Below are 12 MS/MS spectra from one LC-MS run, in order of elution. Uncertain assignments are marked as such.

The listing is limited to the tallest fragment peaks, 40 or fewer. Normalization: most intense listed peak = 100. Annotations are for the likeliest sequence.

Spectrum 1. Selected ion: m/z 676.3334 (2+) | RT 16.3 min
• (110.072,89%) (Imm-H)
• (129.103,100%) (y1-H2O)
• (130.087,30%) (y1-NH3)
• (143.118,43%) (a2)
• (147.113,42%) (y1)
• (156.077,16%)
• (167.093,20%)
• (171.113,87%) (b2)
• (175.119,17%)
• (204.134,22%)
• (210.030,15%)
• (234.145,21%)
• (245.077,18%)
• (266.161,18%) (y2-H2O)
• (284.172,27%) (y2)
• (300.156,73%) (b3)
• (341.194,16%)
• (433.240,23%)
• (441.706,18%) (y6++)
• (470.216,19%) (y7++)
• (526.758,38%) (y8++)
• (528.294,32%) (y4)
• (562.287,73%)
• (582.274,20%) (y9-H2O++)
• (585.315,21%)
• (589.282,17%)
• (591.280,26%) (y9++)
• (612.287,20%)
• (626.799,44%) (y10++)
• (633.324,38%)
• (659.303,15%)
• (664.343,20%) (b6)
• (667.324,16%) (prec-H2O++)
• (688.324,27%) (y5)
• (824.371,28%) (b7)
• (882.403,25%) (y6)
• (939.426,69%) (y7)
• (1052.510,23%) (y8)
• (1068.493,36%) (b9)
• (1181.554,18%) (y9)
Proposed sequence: VAELGH[Carbamidomethyl]C[Carbamidomethyl]PFHK, probability 0.90
Backbone bonds with an ion: 9 of 10
Neutral mass: 1350.652 Da

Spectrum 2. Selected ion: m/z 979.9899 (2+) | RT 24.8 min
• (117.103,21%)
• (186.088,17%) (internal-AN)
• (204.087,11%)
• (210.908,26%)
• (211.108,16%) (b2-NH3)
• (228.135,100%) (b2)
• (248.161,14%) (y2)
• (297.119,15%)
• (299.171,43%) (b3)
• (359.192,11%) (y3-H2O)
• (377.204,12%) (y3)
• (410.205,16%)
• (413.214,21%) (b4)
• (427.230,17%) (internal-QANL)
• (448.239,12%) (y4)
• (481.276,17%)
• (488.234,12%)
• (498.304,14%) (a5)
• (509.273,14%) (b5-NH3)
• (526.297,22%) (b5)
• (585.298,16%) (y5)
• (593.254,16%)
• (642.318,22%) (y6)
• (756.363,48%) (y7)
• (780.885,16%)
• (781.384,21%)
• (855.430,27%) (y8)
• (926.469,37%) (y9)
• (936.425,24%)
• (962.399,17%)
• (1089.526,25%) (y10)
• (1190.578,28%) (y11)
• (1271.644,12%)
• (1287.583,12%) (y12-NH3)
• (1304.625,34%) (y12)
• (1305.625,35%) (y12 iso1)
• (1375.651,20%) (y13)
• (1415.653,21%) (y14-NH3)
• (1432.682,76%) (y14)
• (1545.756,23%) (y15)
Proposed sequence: VQANLGANTYAVNGHAETK picked at isotope +1, probability 0.99
Backbone bonds with an ion: 16 of 18
Neutral mass: 1957.965 Da (M+1 peak)

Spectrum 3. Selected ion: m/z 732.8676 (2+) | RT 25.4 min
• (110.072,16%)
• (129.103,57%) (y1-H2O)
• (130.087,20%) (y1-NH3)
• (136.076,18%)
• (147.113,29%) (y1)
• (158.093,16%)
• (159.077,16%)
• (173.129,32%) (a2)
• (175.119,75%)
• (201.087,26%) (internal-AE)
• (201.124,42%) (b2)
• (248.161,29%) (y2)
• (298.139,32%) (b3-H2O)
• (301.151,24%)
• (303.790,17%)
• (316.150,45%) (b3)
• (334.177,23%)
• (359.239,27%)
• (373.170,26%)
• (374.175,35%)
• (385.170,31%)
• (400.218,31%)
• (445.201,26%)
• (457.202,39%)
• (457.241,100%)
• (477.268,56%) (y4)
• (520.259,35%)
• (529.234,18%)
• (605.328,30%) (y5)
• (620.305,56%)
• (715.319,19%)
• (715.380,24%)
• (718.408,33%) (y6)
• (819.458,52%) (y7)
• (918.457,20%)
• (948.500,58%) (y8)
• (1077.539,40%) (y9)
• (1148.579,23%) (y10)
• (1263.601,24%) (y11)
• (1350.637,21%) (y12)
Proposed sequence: LSDAEETLQTQTK picked at isotope +1, probability 0.99
Backbone bonds with an ion: 11 of 12
Neutral mass: 1463.721 Da (M+1 peak)

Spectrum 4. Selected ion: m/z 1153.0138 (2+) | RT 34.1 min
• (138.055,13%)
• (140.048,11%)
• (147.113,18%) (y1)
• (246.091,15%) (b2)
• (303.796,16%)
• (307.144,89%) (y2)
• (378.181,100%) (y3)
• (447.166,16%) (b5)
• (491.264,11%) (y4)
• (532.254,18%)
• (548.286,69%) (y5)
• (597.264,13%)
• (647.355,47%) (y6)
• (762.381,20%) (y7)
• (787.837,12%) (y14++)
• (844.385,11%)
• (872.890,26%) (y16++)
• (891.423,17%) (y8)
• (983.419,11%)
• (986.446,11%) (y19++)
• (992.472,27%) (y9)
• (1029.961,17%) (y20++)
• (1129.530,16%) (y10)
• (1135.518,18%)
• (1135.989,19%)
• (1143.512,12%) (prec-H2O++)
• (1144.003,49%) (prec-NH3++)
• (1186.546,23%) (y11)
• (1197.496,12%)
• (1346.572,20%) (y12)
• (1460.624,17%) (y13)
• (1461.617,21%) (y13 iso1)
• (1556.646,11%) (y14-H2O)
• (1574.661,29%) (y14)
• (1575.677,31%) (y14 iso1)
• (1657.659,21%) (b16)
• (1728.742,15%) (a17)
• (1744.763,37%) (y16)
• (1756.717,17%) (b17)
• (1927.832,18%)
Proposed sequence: MNSGGIGINNC[Carbamidomethyl]GHTEDVGIAC[Carbamidomethyl]K picked at isotope +1, probability 0.99
Backbone bonds with an ion: 18 of 21
Neutral mass: 2304.013 Da (M+1 peak)

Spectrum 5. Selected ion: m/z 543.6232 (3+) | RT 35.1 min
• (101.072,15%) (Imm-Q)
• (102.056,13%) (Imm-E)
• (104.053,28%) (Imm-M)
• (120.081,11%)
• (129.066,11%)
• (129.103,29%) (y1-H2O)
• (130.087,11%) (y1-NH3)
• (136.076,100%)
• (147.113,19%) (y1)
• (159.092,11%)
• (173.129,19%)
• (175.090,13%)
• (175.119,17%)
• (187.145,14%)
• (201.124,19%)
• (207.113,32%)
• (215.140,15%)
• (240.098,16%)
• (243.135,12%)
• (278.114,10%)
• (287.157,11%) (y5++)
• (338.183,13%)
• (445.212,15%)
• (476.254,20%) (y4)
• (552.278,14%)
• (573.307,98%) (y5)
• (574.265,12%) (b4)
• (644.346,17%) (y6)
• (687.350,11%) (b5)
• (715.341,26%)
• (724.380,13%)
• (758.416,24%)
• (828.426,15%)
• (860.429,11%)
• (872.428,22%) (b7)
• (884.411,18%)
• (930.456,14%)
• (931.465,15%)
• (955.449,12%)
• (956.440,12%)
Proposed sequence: MQK[Carbamidomethyl]EIANLAPPTMK, probability 0.65 or MQKE[Carbamidomethyl]IANLAPPTMK, probability 0.05
Neutral mass: 1627.848 Da

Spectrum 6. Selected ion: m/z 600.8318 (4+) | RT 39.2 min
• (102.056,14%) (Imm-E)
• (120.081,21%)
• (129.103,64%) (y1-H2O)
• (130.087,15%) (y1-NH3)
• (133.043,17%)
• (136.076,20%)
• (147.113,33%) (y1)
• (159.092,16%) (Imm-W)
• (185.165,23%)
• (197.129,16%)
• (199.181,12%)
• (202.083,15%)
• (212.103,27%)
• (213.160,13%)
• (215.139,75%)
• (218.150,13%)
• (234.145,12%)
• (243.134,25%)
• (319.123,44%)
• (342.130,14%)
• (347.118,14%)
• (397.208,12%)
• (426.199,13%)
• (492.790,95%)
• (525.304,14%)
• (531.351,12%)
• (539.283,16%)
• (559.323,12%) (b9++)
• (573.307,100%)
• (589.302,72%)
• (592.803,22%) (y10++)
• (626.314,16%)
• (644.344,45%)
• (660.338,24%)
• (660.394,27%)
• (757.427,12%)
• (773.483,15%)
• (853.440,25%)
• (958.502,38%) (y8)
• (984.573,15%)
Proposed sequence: LK[Carbamidomethyl]PHLLTQEVPEDWDAKPVK, probability 0.25 or LKPH[Carbamidomethyl]LLTQEVPEDWDAKPVK, probability 0.10
Neutral mass: 2399.298 Da

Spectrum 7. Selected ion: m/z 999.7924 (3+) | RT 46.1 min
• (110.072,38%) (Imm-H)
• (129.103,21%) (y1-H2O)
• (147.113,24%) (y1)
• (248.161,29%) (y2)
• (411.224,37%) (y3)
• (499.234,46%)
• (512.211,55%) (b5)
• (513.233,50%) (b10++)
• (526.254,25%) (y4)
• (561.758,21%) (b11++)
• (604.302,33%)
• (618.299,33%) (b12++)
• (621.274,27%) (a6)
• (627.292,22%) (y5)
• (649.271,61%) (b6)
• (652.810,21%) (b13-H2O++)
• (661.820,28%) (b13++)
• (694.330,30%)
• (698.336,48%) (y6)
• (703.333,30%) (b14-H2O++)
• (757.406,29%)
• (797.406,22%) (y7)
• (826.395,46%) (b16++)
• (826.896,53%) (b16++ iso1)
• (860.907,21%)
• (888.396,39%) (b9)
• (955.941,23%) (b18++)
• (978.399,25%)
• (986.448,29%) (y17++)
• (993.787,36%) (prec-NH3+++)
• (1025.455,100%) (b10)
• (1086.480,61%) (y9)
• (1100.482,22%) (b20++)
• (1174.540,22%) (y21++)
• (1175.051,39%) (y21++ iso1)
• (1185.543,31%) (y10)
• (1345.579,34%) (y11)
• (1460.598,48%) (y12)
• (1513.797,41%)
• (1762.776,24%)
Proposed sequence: SASHEHPAAHPLSTLN[Deamidated]C[Carbamidomethyl]VC[Carbamidomethyl]EVATDYTK picked at isotope +1, probability 0.90
Backbone bonds with an ion: 18 of 26
Neutral mass: 2996.355 Da (M+1 peak)

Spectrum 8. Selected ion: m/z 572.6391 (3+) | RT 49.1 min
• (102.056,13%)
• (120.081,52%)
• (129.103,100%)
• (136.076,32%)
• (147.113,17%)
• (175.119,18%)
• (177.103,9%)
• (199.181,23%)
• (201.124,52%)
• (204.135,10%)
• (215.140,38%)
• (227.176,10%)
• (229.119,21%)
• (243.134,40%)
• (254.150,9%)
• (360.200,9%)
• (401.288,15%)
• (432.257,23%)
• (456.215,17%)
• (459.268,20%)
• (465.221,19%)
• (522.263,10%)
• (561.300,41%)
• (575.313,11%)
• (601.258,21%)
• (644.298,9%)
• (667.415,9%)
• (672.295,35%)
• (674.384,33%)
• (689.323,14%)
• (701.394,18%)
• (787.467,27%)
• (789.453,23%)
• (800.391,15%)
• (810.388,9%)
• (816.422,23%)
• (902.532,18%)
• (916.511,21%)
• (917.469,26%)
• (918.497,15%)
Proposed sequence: not identified
Neutral mass: 1714.895 Da

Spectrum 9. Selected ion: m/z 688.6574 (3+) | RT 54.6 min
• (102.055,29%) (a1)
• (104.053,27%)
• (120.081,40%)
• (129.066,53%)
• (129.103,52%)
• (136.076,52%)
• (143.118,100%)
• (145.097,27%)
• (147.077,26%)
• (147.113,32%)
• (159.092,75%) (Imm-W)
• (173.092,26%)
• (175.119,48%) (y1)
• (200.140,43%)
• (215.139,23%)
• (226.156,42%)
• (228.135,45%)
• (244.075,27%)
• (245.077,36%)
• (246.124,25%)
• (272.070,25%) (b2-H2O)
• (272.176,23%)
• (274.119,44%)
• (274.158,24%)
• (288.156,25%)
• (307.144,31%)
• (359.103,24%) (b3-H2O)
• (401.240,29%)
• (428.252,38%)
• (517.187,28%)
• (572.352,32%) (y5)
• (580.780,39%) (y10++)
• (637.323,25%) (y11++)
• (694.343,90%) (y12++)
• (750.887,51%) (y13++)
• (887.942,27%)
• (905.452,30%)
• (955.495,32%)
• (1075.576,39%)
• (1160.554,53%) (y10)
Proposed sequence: EC[Carbamidomethyl]SWININ[Deamidated]DDKDNGLIR picked at isotope +1, probability 0.65 or EC[Carbamidomethyl]SWININDDKDN[Deamidated]GLIR picked at isotope +1, probability 0.05
Neutral mass: 2062.950 Da (M+1 peak)

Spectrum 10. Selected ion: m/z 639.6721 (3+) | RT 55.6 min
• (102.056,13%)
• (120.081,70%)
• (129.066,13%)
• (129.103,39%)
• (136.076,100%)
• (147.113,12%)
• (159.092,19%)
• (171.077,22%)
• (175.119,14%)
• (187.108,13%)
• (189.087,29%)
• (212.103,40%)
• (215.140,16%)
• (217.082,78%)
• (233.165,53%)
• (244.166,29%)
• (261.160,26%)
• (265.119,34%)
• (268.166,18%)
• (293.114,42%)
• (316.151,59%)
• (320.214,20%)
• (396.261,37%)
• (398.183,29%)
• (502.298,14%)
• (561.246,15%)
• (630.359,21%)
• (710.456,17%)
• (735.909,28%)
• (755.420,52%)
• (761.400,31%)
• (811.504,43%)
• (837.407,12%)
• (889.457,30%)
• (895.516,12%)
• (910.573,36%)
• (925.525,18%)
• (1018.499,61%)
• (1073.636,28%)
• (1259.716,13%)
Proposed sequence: unassigned
Neutral mass: 1915.994 Da

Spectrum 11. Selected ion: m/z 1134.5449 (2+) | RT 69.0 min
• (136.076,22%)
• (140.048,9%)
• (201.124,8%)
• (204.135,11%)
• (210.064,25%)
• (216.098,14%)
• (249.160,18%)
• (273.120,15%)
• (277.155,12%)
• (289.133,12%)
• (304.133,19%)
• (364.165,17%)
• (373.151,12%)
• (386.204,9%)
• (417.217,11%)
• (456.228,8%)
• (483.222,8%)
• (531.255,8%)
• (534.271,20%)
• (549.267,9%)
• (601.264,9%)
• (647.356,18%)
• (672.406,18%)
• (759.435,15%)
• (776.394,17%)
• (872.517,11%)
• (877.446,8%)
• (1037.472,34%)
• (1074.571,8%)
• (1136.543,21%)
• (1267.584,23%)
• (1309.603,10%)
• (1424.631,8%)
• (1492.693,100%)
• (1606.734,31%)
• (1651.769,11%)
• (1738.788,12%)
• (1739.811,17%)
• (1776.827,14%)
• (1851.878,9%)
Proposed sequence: no confident match
Neutral mass: 2267.075 Da

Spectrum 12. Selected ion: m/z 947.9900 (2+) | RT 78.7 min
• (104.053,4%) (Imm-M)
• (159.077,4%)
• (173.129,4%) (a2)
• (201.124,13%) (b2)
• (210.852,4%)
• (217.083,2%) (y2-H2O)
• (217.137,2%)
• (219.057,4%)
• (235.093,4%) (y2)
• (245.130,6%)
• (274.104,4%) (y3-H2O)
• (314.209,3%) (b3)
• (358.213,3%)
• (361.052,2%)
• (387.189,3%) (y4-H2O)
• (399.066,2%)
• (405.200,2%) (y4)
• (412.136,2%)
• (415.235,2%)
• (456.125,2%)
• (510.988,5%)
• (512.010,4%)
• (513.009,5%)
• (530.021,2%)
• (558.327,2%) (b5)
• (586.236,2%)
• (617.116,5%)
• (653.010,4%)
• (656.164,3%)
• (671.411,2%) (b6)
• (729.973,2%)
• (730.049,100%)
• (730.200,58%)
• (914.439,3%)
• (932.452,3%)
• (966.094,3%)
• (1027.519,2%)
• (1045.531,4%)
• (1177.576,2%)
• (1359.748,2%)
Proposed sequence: TVIPFIGPEFGSLMIGTD picked at isotope +1, probability 0.90
Backbone bonds with an ion: 6 of 17
Neutral mass: 1893.965 Da (M+1 peak)

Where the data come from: The biological material was derived from Actinia fragacea. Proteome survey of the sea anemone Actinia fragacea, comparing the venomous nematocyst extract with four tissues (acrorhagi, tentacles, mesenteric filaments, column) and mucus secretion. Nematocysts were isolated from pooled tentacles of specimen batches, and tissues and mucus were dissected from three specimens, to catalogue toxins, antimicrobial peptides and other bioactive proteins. The sample: extract: SDT buffer protein extract, trypsin digest. The protein sample was treated with trypsin for digestion. The peptide ions were fragmented by HCD; the mass spectrometer was Q Exactive HF.